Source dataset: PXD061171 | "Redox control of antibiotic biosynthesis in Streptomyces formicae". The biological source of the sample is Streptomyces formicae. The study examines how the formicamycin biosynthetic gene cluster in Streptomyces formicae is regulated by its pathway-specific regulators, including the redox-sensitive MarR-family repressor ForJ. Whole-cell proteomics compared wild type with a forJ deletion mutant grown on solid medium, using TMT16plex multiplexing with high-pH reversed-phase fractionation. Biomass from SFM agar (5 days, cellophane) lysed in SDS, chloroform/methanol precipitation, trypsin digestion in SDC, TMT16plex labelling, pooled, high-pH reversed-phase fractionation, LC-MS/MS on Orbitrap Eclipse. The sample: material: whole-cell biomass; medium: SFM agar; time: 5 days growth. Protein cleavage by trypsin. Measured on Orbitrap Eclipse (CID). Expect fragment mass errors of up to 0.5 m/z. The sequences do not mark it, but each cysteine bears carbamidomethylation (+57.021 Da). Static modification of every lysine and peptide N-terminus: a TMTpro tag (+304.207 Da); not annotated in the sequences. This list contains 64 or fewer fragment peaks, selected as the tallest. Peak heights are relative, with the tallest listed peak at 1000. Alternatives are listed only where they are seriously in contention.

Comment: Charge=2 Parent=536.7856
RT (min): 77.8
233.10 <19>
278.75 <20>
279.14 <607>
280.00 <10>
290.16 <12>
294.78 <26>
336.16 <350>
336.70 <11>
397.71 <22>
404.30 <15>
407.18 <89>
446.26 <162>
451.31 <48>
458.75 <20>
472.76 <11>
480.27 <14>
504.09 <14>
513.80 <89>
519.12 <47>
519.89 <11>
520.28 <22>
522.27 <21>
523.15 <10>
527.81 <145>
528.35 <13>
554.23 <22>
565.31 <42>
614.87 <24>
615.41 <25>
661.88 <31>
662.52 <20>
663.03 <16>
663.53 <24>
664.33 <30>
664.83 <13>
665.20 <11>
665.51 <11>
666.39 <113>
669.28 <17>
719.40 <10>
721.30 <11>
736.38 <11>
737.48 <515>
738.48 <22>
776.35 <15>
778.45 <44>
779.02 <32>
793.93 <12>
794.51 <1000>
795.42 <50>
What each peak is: 794.51: b5 | 279.14: y2 | 737.48: b4 | 336.16: y3 | 527.81: prec-H2O++ | 666.39: b3 | 407.18: y4 | 795.42: b5 13C | 738.48: b4 13C | 554.23: y5
Best match: VDFAGPY (prob. 99%)
Precursor error: +0.5 ppm
Explained intensity: 74%
Cleavages seen: 4 of 6
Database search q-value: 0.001
Specificity: one end was not made by the enzyme
Order not shown by the fragments: V1-D2, P6-Y7